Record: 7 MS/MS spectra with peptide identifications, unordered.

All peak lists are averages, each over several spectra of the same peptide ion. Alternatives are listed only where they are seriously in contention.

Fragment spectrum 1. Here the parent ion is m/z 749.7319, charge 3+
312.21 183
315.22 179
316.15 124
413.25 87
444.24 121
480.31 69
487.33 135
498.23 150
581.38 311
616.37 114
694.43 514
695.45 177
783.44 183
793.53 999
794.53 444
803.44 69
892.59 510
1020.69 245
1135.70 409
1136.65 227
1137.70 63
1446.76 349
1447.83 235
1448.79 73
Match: SVQTVTGQPDVDQVVL[+6.0201]DEAIK [probable, 90%]
Bonds covered: 8 of 20; Order taken from the database: S1-Q3, T4-T6, G7-Q8, P9-V11, L16-K21
Explained peaks:
312.21 183 unassigned
315.22 179 b3
316.15 124 unassigned
413.25 87 unassigned
444.24 121 unassigned
480.31 69 unassigned
487.33 135 a5
498.23 150 b5-NH3 or b10-H2O^2
581.38 311 unassigned
616.37 114 b6
694.43 514 y6
695.45 177 y6 13C
783.44 183 b8-H2O
793.53 999 y7
794.53 444 y7 13C
803.44 69 unassigned
892.59 510 y8
1020.69 245 y9
1135.70 409 y10
1136.65 227 y10 13C
1137.70 63 unassigned
1446.76 349 y13
1447.83 235 y13 13C
1448.79 73 unassigned

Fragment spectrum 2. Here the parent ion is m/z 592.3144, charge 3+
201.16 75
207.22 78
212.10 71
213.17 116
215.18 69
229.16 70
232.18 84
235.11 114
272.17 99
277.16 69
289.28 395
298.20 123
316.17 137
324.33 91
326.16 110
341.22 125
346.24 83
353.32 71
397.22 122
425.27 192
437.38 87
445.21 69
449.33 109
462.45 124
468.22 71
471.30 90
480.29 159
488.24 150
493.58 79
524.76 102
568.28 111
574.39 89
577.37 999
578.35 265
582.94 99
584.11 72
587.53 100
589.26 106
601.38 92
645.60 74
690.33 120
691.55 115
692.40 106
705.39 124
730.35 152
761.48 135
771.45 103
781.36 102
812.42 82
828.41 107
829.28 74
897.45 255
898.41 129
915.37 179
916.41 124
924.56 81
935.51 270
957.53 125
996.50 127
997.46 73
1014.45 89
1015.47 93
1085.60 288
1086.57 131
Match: TVVHMMESVAL[+6.0201]PGGGGVK [probable, 90%]
Bonds covered: 7 of 17; Order taken from the database: T1-V2, V3-H4, M6-E7, L11-K18
Explained peaks:
201.16 75 b2
207.22 78 unassigned
212.10 71 unassigned
213.17 116 unassigned
215.18 69 unassigned
229.16 70 y2-NH3
232.18 84 unassigned
235.11 114 unassigned
272.17 99 a3
277.16 69 unassigned
289.28 395 unassigned
298.20 123 unassigned
316.17 137 unassigned
324.33 91 unassigned
326.16 110 unassigned
341.22 125 unassigned
346.24 83 unassigned
353.32 71 unassigned
397.22 122 unassigned
425.27 192 unassigned
437.38 87 b4
445.21 69 unassigned
449.33 109 unassigned
462.45 124 unassigned
468.22 71 unassigned
471.30 90 unassigned
480.29 159 unassigned
488.24 150 unassigned
493.58 79 unassigned
524.76 102 unassigned
568.28 111 b5
574.39 89 unassigned
577.37 999 unassigned
578.35 265 unassigned
582.94 99 unassigned
584.11 72 unassigned
587.53 100 unassigned
589.26 106 unassigned
601.38 92 unassigned
645.60 74 unassigned
690.33 120 y8
691.55 115 unassigned
692.40 106 unassigned
705.39 124 unassigned
730.35 152 unassigned
761.48 135 y9
771.45 103 unassigned
781.36 102 unassigned
812.42 82 unassigned
828.41 107 b7
829.28 74 unassigned
897.45 255 b8-H2O
898.41 129 b8-H2O 13C
915.37 179 b8
916.41 124 b8 13C
924.56 81 unassigned
935.51 270 unassigned
957.53 125 unassigned
996.50 127 b9-H2O
997.46 73 b9-H2O 13C
1014.45 89 b9
1015.47 93 unassigned
1085.60 288 b10
1086.57 131 b10 13C

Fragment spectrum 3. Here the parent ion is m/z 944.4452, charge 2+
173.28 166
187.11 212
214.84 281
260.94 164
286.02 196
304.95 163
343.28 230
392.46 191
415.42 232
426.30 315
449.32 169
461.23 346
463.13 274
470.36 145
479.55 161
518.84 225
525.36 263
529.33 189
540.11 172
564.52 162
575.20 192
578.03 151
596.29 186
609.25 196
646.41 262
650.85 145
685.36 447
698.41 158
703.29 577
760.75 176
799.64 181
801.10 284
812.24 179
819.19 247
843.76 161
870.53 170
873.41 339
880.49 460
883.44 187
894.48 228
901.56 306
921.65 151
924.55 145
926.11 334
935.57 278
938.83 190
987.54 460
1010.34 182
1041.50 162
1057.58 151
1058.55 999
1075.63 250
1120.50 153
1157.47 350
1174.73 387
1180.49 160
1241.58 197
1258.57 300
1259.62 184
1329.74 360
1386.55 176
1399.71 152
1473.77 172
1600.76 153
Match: TDAPSSATVANAVGANHSAF [secure, 99%]
Bonds covered: 11 of 19; Order taken from the database: T1-A3, P4-S6, A12-V13, H17-F20
Explained peaks:
173.28 166 unassigned
187.11 212 unassigned
214.84 281 unassigned
260.94 164 unassigned
286.02 196 unassigned
304.95 163 unassigned
343.28 230 unassigned
392.46 191 unassigned
415.42 232 unassigned
426.30 315 unassigned
449.32 169 unassigned
461.23 346 y4
463.13 274 unassigned
470.36 145 unassigned
479.55 161 unassigned
518.84 225 unassigned
525.36 263 unassigned
529.33 189 unassigned
540.11 172 unassigned
564.52 162 unassigned
575.20 192 y5
578.03 151 unassigned
596.29 186 unassigned
609.25 196 unassigned
646.41 262 y6
650.85 145 unassigned
685.36 447 y7-H2O
698.41 158 unassigned
703.29 577 y7
760.75 176 unassigned
799.64 181 unassigned
801.10 284 y17^2
812.24 179 b9-H2O
819.19 247 unassigned
843.76 161 unassigned
870.53 170 unassigned
873.41 339 y9
880.49 460 unassigned
883.44 187 b10-H2O
894.48 228 unassigned
901.56 306 b10
921.65 151 unassigned
924.55 145 unassigned
926.11 334 unassigned
935.57 278 precursor-H2O^2
938.83 190 unassigned
987.54 460 y10
1010.34 182 unassigned
1041.50 162 y11-NH3
1057.58 151 unassigned
1058.55 999 y11
1075.63 250 unassigned
1120.50 153 unassigned
1157.47 350 y12
1174.73 387 unassigned
1180.49 160 unassigned
1241.58 197 y13-NH3
1258.57 300 y13
1259.62 184 y13 13C
1329.74 360 y14
1386.55 176 unassigned
1399.71 152 y15-NH3 or a16
1473.77 172 unassigned
1600.76 153 y17

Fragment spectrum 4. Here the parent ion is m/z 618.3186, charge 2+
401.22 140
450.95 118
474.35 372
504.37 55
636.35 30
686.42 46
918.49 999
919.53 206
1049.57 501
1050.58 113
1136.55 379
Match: VSMTLTEGEIR [probable, 90%]
Bonds covered: 4 of 10; Order taken from the database: T4-E7, G8-R11
Explained peaks:
401.22 140 b4-H2O
450.95 118 y8-H2O^2
474.35 372 y4
504.37 55 a5
636.35 30 unassigned
686.42 46 y6-H2O
918.49 999 y8
919.53 206 y8 13C
1049.57 501 y9
1050.58 113 y9 13C
1136.55 379 y10

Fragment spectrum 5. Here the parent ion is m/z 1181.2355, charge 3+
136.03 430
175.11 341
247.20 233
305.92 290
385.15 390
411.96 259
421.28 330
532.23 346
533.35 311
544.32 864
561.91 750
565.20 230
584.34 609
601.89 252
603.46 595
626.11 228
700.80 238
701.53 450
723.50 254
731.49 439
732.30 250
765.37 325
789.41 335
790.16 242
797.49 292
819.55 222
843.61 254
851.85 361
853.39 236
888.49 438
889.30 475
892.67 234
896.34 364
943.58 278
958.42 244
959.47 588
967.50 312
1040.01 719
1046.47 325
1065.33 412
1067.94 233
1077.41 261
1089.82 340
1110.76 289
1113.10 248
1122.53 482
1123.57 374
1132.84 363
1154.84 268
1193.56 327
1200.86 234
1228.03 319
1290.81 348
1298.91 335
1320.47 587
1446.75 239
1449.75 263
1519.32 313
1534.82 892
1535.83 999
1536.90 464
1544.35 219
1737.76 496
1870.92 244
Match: VGM[+15.9949]TQQQVAYALGTPLMSDPFGTNTWFYVFR [probable, 90%]
Bonds covered: 11 of 30; Order taken from the database: V1-Q7, L12-D19, P20-F21, G22-W26, V29-F30
Explained peaks:
136.03 430 Y immonium
175.11 341 y1
247.20 233 unassigned
305.92 290 unassigned
385.15 390 unassigned
411.96 259 unassigned
421.28 330 y3
532.23 346 unassigned
533.35 311 unassigned
544.32 864 unassigned
561.91 750 unassigned
565.20 230 unassigned
584.34 609 y4
601.89 252 unassigned
603.46 595 unassigned
626.11 228 unassigned
700.80 238 unassigned
701.53 450 unassigned
723.50 254 unassigned
731.49 439 y5
732.30 250 y5 13C
765.37 325 unassigned
789.41 335 b7
790.16 242 unassigned
797.49 292 unassigned
819.55 222 unassigned
843.61 254 unassigned
851.85 361 unassigned
853.39 236 unassigned
888.49 438 b8
889.30 475 unassigned
892.67 234 unassigned
896.34 364 unassigned
943.58 278 unassigned
958.42 244 unassigned
959.47 588 b9
967.50 312 unassigned
1040.01 719 unassigned
1046.47 325 unassigned
1065.33 412 unassigned
1067.94 233 unassigned
1077.41 261 unassigned
1089.82 340 unassigned
1110.76 289 unassigned
1113.10 248 unassigned
1122.53 482 b10
1123.57 374 b10 13C
1132.84 363 unassigned
1154.84 268 unassigned
1193.56 327 b11
1200.86 234 unassigned
1228.03 319 unassigned
1290.81 348 y10
1298.91 335 unassigned
1320.47 587 unassigned
1446.75 239 b14-H2O
1449.75 263 unassigned
1519.32 313 unassigned
1534.82 892 y12
1535.83 999 y12 13C
1536.90 464 unassigned
1544.35 219 unassigned
1737.76 496 unassigned
1870.92 244 unassigned

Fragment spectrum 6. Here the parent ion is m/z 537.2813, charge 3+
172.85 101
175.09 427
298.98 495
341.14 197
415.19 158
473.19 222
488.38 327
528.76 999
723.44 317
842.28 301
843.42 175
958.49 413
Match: SEANAQATNAVIPPAR [probable, 90%]
Bonds covered: 4 of 15; Order taken from the database: S1-A5, Q6-N9, V11-A15
Explained peaks:
172.85 101 unassigned
175.09 427 y1
298.98 495 unassigned
341.14 197 unassigned
415.19 158 unassigned
473.19 222 b5
488.38 327 unassigned
528.76 999 unassigned
723.44 317 y7
842.28 301 unassigned
843.42 175 unassigned
958.49 413 b10

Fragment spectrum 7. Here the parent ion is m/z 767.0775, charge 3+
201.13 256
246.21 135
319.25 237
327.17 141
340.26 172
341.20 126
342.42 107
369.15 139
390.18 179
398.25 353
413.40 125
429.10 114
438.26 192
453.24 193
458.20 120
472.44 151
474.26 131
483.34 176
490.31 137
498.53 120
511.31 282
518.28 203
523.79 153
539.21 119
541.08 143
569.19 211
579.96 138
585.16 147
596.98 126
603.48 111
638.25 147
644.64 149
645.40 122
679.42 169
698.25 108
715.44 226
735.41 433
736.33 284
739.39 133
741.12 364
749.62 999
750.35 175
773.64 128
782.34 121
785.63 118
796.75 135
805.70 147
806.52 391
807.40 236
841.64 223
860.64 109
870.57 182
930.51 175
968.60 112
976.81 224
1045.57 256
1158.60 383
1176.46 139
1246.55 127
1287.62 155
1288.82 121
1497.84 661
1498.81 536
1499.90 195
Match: TVFGNVALPLELDNTPKDEVK [secure, 99%]
Bonds covered: 10 of 20; Order taken from the database: T1-V2, G4-L8, P9-L10, N14-T15, P16-K17, D18-E19, V20-K21
Explained peaks:
201.13 256 b2
246.21 135 y2
319.25 237 unassigned
327.17 141 unassigned
340.26 172 unassigned
341.20 126 unassigned
342.42 107 unassigned
369.15 139 unassigned
390.18 179 unassigned
398.25 353 unassigned
413.40 125 unassigned
429.10 114 unassigned
438.26 192 unassigned
453.24 193 unassigned
458.20 120 unassigned
472.44 151 unassigned
474.26 131 unassigned
483.34 176 unassigned
490.31 137 y4
498.53 120 unassigned
511.31 282 unassigned
518.28 203 unassigned
523.79 153 unassigned
539.21 119 unassigned
541.08 143 unassigned
569.19 211 unassigned
579.96 138 y10^2
585.16 147 unassigned
596.98 126 unassigned
603.48 111 unassigned
638.25 147 unassigned
644.64 149 y11^2
645.40 122 unassigned
679.42 169 unassigned
698.25 108 unassigned
715.44 226 y6
735.41 433 unassigned
736.33 284 unassigned
739.39 133 unassigned
741.12 364 unassigned
749.62 999 y13^2
750.35 175 unassigned
773.64 128 unassigned
782.34 121 unassigned
785.63 118 unassigned
796.75 135 unassigned
805.70 147 unassigned
806.52 391 unassigned
807.40 236 unassigned
841.64 223 y15^2 or b16^2
860.64 109 unassigned
870.57 182 unassigned
930.51 175 y8
968.60 112 unassigned
976.81 224 y18^2
1045.57 256 y9
1158.60 383 y10
1176.46 139 unassigned
1246.55 127 unassigned
1287.62 155 y11
1288.82 121 y11 13C
1497.84 661 y13
1498.81 536 y13 13C
1499.90 195 unassigned

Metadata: Organism(s): Escherichia coli. Precursors were fragmented using HCD. The fragment scans are low resolution (about ±0.5 m/z).